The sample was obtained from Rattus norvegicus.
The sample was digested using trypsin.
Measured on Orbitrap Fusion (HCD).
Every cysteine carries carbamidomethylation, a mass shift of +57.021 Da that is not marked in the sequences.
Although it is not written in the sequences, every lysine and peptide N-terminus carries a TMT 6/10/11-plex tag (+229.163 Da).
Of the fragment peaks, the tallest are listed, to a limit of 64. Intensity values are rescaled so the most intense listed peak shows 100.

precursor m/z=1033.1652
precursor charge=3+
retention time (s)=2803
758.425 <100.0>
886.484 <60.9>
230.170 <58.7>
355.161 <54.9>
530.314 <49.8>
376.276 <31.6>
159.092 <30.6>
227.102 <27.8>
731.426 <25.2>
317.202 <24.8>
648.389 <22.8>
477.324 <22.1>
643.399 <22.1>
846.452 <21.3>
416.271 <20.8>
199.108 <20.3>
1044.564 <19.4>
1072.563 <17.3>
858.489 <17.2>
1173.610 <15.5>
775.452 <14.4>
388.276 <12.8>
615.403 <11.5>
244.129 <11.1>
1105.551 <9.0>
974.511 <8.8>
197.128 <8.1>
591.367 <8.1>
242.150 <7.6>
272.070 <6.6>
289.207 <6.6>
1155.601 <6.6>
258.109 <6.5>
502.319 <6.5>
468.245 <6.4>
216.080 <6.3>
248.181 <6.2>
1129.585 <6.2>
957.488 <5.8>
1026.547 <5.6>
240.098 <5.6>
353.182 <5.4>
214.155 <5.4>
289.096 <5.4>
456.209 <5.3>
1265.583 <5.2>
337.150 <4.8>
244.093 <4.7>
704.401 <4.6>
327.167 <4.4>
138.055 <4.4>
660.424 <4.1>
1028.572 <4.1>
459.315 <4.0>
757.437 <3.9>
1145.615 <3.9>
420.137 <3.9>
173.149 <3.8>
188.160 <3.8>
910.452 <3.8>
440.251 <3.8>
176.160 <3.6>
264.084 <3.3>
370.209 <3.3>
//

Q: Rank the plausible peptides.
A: {"SVNLDQWTPEQIQCMQDM[+15.9949]GNTK": "90%", "SVNLDQWTPEQIQCM[+15.9949]QDMGNTK": "5%"}

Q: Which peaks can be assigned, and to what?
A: 159.092 -> Imm-W; 199.108 -> TP internal; 214.155 -> QI-CO internal; 227.102 -> PE internal; 230.170 -> tag ion; 240.098 -> EQ-H2O internal; 242.150 -> QI internal; 244.093 -> DQ internal; 258.109 -> EQ internal; 289.096 -> QC internal; 289.207 -> a1; 317.202 -> b1; 337.150 -> PEQ-H2O internal; 355.161 -> PEQ internal; 370.209 -> QIQ internal; 376.276 -> y1; 388.276 -> a2; 416.271 -> b2; 420.137 -> QCM internal; 456.209 -> TPEQ internal; 459.315 -> y2-H2O; 468.245 -> PEQI internal; 477.324 -> y2; 502.319 -> a3; 530.314 -> b3; 591.367 -> y3; 615.403 -> a4; 643.399 -> b4; 648.389 -> y4; 731.426 -> y5-CH4SO; 758.425 -> b5; 846.452 -> y6-CH4SO; 858.489 -> a6; 886.484 -> b6; 910.452 -> y6; 974.511 -> y7-CH4SO; 1044.564 -> a7; 1072.563 -> b7; 1105.551 -> y8-CH4SO; 1145.615 -> a8; 1155.601 -> b8-H2O; 1173.610 -> b8; 1265.583 -> y9-CH4SO

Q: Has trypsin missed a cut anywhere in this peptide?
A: None present.